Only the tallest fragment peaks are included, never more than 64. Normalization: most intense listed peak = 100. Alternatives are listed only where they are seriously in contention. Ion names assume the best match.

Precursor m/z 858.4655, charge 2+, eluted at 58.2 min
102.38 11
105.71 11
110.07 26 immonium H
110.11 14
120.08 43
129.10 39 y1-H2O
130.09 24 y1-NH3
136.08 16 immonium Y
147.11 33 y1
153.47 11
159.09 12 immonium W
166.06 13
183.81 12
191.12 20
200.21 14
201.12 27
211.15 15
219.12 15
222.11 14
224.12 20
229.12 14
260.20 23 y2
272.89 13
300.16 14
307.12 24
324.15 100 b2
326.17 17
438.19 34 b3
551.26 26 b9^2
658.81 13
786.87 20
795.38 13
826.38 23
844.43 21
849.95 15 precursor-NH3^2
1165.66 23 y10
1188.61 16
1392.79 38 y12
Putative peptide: WHNITYTNAIEILK
Confidence in the match: probable, 90%
PTMs: none | Elemental formula: C80H122N20O22 | Precursor mass error: +7.1 ppm | Intensity explained: 49% | Backbone bonds with an ion: 6 of 13 | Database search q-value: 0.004 | From protein: Asparagine--tRNA ligase, mitochondrial (SLM5, P25345) | Observed mass: 1714.916 Da

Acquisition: Species of origin: Saccharomyces cerevisiae. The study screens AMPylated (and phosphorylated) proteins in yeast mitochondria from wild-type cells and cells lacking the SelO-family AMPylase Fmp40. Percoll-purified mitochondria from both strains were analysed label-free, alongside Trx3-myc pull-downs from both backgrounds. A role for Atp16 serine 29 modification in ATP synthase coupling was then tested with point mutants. Conditions of this sample: material: mitochondria; genotype: wild type; method: Orbitrap Exploris 480, DDA positive mode. Digestion protease: trypsin. Acquired with HCD fragmentation.